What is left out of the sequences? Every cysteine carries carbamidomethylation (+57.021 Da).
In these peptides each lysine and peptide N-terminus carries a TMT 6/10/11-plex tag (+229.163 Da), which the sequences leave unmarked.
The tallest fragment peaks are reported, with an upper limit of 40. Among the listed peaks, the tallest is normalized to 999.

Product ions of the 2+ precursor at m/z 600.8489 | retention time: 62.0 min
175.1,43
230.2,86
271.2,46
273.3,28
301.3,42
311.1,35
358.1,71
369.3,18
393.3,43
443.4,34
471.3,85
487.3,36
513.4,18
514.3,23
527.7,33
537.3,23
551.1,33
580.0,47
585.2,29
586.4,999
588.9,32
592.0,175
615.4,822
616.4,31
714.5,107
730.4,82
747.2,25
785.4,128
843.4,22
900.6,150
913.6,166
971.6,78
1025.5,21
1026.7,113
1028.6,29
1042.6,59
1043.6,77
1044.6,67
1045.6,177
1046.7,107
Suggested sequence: AGIDQAQLR
Reliability: firm
Cleavages seen: 8 of 8; Protein match: Xanthine dehydrogenase (PAPYR_3035, A0ABQ8USU5); Measured neutral mass: 1199.683 Da; Stretches of unproven order: none
Annotation:
y1	175.1
y4	487.3
y5	615.4
y6	730.4
y7	843.4
y8	900.6
b1	301.3
b2	358.1
b3	471.3
b4	586.4
b5	714.5
b6	785.4
b7	913.6
b8	1026.7
y2-NH3	271.2
a1	273.3
a3	443.4
parent-H2O++	592.0
y5 13C	616.4

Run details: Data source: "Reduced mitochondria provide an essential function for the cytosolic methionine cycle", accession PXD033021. Origin (species): Paratrimastix pyriformis. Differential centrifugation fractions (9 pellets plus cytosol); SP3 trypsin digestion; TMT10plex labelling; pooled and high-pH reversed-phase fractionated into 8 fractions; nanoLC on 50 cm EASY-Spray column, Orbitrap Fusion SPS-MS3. The sample: material: cells; tmt channels: differential centrifugation subcellular fractions (LOPIT). For digestion, trypsin was used. The instrument was Orbitrap Fusion, and the fragmentation method was CID. Fragment tolerance: 0.5 m/z.